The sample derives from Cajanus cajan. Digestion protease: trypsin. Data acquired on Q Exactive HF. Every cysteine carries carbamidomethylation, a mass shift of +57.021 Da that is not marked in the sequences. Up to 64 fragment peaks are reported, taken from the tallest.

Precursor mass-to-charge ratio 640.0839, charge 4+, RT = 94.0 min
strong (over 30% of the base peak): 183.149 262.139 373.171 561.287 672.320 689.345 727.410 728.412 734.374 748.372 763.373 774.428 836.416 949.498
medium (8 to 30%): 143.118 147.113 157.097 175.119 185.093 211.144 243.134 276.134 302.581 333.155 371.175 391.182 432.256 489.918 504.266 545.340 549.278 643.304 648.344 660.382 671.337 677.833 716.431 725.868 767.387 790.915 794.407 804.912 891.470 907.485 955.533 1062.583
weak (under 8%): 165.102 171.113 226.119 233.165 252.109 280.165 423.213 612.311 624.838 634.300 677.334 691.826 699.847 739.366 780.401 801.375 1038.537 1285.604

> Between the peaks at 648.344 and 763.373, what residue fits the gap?
The step is 115.029; aspartate (D) has residue mass 115.027 and matches it.

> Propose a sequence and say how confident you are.
SPINHVDKFSCPIILFQGLEDK
Match probability: 99%

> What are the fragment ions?
GL-CO internal (143.118), y1 (147.113), a2 (157.097), GL internal (171.113), PI-CO internal (183.149), b2 (185.093), PI internal (211.144), LE internal (243.134), NH internal (252.109), y2 (262.139), FQ internal (276.134), b3-H2O (280.165), FQG internal (333.155), CPI internal (371.175), y3-H2O (373.171), y3 (391.182), y4 (504.266), b5 (549.278), y5 (561.287), b11-H2O²⁺ (634.300), b11²⁺ (643.304), b6 (648.344), y6-H2O (671.337), y6-NH3 (672.320), y6 (689.345), b12²⁺ (691.826), b13-H2O²⁺ (739.366), b13²⁺ (748.372), b7 (763.373), b14²⁺ (804.912), y7 (836.416), b8 (891.470), y8 (949.498), b9 (1038.537), y9 (1062.583), b11 (1285.604)

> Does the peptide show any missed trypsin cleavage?
Cleavage did not occur after K8; the total is 1.

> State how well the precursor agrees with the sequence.
Against the calculated m/z of 640.0834, the error is +0.7 ppm.

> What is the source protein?
Dipeptidyl peptidase family member 6 (KK1_025964, A0A151SBS0), residues 640 to 661.